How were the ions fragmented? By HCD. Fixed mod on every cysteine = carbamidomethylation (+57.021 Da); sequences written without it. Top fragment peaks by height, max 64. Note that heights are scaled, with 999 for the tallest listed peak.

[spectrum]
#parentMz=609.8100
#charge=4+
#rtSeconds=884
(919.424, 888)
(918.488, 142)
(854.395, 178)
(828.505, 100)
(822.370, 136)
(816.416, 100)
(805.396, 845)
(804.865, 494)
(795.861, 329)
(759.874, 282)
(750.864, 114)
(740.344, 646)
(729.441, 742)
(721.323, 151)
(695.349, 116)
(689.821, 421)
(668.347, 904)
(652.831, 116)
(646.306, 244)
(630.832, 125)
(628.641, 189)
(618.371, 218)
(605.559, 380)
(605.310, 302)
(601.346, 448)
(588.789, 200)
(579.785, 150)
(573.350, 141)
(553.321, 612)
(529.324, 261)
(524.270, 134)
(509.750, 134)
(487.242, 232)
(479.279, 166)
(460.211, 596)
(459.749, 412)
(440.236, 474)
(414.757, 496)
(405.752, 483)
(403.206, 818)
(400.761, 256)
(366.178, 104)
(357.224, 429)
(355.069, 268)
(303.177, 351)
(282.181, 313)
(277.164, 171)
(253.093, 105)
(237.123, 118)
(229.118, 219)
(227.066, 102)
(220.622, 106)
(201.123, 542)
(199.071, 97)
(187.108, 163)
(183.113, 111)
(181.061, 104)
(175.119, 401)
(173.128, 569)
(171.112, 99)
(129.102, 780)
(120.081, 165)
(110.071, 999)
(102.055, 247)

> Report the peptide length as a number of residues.
Number of residues: 20.

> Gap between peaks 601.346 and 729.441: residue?
The interval measures 128.095 and matches lysine (K), residue mass 128.095.

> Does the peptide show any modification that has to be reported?
No, none to report.

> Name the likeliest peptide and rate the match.
SIRPFKVETSDEEIHDLHQR (99%)

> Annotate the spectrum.
102.055 -> immonium E, 110.071 -> immonium H, 120.081 -> immonium F, 173.128 -> a2, 175.119 -> y1, 183.113 -> b2-H2O, 201.123 -> b2, 220.622 -> y3++, 229.118 -> internal VE, 253.093 -> internal HD, 277.164 -> y4++, 303.177 -> y2, 357.224 -> b3, 366.178 -> internal IHD, 403.206 -> y6++, 405.752 -> b7-H2O++, 414.757 -> b7++, 440.236 -> y3, 459.749 -> y7++, 460.211 -> y11+++, 479.279 -> b8++, 524.270 -> y8++, 529.324 -> internal RPFK, 553.321 -> y4, 573.350 -> a5, 579.785 -> y9-H2O++, 588.789 -> y9++, 601.346 -> b5, 605.310 -> precursor-H2O++++, 605.559 -> precursor-NH3++++, 628.641 -> b16+++, 630.832 -> b11++, 646.306 -> y10++, 668.347 -> y5, 689.821 -> y11++, 695.349 -> b12++, 729.441 -> b6, 740.344 -> y12++, 750.864 -> b13-H2O++, 759.874 -> b13++, 795.861 -> y13-H2O++, 804.865 -> y13++, 816.416 -> b14++, 828.505 -> b7, 854.395 -> y14++, 918.488 -> y7

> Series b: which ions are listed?
b2, b3, b5, b6, b7, b8, b11, b12, b13, b14 and b16.